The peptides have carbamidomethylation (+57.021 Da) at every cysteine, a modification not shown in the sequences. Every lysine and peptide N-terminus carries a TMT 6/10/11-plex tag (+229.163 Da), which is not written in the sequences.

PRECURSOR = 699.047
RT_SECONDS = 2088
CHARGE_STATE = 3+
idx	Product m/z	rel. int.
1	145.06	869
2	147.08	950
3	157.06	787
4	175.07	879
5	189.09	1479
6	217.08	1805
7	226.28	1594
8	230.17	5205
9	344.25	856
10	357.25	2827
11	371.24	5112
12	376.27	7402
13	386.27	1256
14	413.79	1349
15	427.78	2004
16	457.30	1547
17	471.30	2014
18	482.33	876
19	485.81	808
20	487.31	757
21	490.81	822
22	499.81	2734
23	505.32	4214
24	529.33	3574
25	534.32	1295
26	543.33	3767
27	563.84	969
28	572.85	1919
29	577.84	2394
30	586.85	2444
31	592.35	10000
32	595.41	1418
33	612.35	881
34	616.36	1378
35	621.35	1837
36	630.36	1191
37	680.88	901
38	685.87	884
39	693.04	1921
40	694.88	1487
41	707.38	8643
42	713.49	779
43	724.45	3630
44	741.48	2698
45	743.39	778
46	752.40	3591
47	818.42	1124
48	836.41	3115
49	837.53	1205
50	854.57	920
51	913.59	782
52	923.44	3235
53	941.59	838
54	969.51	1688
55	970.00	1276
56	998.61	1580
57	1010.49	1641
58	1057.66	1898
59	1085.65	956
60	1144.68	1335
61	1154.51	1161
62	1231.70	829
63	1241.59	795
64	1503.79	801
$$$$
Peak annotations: 376.27 is y1+, 505.32 is y2+, 592.35 is y3+, 707.38 is y4+, 836.41 is y5+, 923.44 is y6+, 1010.49 is y7+, 1241.59 is y10+, 386.27 is b1+, 741.48 is b4+, 371.24 is b4++, 854.57 is b5+, 427.78 is b5++, 941.59 is b6+, 471.30 is b6++, 998.61 is b7+, 499.81 is b7++, 1085.65 is b8+, 543.33 is b8++, 586.85 is b9++, 630.36 is b10++, 694.88 is b11++, 1503.79 is b12+, 752.40 is b12++, 487.31 is y2-H2O+, 818.42 is y5-H2O+, 482.33 is b2-NH3+, 595.41 is b3-NH3+, 724.45 is b4-NH3+, 837.53 is b5-NH3+, 490.81 is b7-H2O++, 534.32 is b8-H2O++, 577.84 is b9-H2O++, 621.35 is b10-H2O++, 685.87 is b11-H2O++, 743.39 is b12-H2O++, 713.49 is a4+, 913.59 is a6+, 1057.66 is a8+, 693.04 is p-H2O+++, 145.06 is internal-SG, 147.08 is internal-SS-CO, 157.06 is internal-SS-H2O, 175.07 is internal-SS, 189.09 is internal-SE-CO, 217.08 is internal-SE, 230.17 is tag ion
Putative peptide: RILELSGSSSEDSEK
ID confidence: 0.99
Chemical formula: C82[13C]8H153N21[15N]2O33
Explained intensity: 81%
Backbone bonds with an ion: 12 of 14
Protein's organism: Homo sapiens
Neutral mass: 2094.119 Da

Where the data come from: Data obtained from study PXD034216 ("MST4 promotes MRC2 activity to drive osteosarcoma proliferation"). This one is from Homo sapiens. Conditions of this sample: strain: SaOS-2; material: osteosarcoma cells; tmt mix: MST4 overexpression and empty vector control, three replicates each. Protease used: trypsin. The spectra come from Orbitrap Fusion, and fragmentation was by HCD.